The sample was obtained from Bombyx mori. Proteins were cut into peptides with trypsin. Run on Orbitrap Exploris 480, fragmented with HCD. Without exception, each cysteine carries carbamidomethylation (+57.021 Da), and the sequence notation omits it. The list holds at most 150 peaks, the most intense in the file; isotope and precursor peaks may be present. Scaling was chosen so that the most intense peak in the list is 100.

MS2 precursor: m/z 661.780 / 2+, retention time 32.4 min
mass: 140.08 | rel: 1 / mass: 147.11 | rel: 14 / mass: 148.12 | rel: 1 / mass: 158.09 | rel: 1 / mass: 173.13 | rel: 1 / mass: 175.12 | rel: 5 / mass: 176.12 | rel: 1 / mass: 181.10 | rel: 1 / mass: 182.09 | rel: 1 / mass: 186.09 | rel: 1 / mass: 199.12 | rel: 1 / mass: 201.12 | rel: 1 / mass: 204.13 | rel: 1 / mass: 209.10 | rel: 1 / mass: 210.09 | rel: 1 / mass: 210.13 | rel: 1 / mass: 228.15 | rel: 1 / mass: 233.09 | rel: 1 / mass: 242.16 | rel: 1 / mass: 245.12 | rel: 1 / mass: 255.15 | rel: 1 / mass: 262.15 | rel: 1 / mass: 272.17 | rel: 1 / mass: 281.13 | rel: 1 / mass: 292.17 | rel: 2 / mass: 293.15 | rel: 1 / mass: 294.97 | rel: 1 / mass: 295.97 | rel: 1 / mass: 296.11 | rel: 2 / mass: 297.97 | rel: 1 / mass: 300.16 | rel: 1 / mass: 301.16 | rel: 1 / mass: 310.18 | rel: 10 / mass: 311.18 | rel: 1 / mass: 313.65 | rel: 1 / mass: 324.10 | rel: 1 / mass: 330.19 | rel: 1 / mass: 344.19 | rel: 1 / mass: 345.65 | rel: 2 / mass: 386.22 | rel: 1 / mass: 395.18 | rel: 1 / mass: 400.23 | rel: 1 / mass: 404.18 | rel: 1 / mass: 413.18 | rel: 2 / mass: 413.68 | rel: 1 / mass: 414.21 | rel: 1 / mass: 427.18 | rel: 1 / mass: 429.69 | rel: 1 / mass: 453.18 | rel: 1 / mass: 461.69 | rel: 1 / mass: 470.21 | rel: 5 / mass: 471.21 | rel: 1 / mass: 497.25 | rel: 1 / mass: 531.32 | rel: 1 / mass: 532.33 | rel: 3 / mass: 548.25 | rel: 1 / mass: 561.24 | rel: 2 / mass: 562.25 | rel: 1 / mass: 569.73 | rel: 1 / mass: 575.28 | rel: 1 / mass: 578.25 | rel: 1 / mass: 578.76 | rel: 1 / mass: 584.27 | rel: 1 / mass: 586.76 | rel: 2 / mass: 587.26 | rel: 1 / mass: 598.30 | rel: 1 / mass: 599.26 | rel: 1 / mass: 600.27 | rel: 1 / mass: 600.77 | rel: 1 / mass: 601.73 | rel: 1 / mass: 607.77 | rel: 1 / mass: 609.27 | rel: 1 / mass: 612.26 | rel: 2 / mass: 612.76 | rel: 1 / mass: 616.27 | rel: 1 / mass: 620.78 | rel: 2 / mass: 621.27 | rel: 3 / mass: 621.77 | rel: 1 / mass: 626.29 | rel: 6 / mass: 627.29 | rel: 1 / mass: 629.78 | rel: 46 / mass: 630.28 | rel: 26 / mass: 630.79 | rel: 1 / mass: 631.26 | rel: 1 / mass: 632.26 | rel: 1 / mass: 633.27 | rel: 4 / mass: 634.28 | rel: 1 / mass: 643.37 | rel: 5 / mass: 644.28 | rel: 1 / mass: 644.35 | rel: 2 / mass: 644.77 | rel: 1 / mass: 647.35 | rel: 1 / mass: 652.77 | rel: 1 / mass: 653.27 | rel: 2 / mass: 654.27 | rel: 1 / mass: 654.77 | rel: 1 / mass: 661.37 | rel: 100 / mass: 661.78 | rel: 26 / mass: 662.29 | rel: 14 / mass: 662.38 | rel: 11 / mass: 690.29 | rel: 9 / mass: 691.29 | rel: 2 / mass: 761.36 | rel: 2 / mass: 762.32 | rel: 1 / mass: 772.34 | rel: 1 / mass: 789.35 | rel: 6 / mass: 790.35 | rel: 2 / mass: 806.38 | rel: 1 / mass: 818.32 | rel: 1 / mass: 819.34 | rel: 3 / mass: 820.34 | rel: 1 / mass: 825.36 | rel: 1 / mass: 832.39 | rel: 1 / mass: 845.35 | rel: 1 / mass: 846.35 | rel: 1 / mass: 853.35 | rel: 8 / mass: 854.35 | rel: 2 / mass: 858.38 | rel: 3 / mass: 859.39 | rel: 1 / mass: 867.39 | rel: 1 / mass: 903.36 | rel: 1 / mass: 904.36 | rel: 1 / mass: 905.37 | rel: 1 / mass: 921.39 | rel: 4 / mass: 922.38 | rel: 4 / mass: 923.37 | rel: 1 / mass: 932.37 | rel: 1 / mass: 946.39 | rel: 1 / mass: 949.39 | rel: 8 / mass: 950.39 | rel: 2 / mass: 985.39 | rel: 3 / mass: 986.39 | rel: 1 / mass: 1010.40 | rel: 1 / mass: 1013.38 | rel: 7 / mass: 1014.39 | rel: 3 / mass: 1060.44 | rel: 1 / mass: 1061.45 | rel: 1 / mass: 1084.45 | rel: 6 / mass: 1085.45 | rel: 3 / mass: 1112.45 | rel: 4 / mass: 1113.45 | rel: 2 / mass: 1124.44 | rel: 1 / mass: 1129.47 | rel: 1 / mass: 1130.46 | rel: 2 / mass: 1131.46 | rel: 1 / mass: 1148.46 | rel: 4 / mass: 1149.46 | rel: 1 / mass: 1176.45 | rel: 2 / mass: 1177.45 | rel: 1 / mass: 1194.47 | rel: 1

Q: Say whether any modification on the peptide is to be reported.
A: Yes, it carries acetylation on the N-terminus and oxidation on M4.

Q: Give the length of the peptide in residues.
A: 9 amino acid residues.

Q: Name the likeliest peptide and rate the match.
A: {"[Acetyl]-RNTM[Oxidation]EYCYK": "fairly high, 85%", "something unlisted": "very low, 15%"}

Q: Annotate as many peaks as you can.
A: 147.11 [y1], 148.12 [y1 M+1], 199.12 [b1], 281.13 [b4++], 292.17 [y2-H2O], 293.15 [y2-NH3], 310.18 [y2], 311.18 [y2 M+1], 345.65 [b5++], 386.22 [a3], 414.21 [b3], 427.18 [b6++], 453.18 [y3-NH3], 470.21 [y3], 471.21 [y3 M+1], 497.25 [b4-CH4SO], 561.24 [b4], 626.29 [b5-CH4SO], 627.29 [b5-CH4SO M+1], 629.78 [precursor-CH4SO++], 630.28 [precursor-CH4SO++ M+1], 630.79 [precursor-CH4SO++ M+2], 633.27 [y4], 652.77 [precursor-H2O++], 653.27 [precursor-NH3++], 661.78 [precursor++], 690.29 [b5], 691.29 [b5 M+1], 762.32 [y5], 789.35 [b6-CH4SO], 790.35 [b6-CH4SO M+1], 825.36 [a6], 845.35 [y6-CH4SO], 846.35 [y6-CH4SO M+1], 853.35 [b6], 854.35 [b6 M+1], 949.39 [b7-CH4SO], 950.39 [b7-CH4SO M+1], 985.39 [a7], 986.39 [a7 M+1], 1010.40 [y7], 1013.38 [b7], 1014.39 [b7 M+1], 1060.44 [y8-CH4SO], 1061.45 [y8-CH4SO M+1], 1112.45 [b8-CH4SO], 1113.45 [b8-CH4SO M+1], 1124.44 [y8], 1148.46 [a8], 1149.46 [a8 M+1], 1176.45 [b8], 1177.45 [b8 M+1]

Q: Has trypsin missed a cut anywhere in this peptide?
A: 1 left uncut: after R1.

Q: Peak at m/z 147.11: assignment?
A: m/z 147.11 = y1; the last residue (K), charge 1+.

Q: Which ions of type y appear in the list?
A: y1, y2, y3, y4, y5, y7 and y8.